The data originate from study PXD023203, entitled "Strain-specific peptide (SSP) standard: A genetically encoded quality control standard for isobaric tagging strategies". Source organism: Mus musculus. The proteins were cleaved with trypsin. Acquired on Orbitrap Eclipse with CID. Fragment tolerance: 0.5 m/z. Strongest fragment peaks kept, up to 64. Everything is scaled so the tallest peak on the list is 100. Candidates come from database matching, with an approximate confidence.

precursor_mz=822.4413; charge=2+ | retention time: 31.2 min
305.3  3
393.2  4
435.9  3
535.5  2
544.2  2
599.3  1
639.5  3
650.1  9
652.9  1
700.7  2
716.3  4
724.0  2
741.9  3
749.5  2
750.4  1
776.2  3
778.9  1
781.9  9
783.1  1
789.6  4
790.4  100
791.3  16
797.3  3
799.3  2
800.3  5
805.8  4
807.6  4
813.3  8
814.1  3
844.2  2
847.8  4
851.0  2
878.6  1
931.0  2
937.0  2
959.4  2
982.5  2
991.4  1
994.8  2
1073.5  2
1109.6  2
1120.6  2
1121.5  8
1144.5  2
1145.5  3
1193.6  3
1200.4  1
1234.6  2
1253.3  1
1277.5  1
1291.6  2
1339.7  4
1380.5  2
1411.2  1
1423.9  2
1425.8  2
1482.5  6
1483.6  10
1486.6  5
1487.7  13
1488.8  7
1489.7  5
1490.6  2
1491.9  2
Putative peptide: (tmtpro)-MVDM(ox)PANNK(tmtpro) [90%]
Calculated mass: 1642.8668 Da; Precursor mass error: +0.8 ppm; Explained intensity: 7%; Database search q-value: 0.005; From protein: Methyltransferase-like 26 (Mettl26, Q9DCS2); Taxon: Mus musculus; Observed mass: 1642.868 Da
Fragment matches:
ion	m/z
b3	650.1
b4	797.3
precursor-H2O^2	813.3
b8	1193.6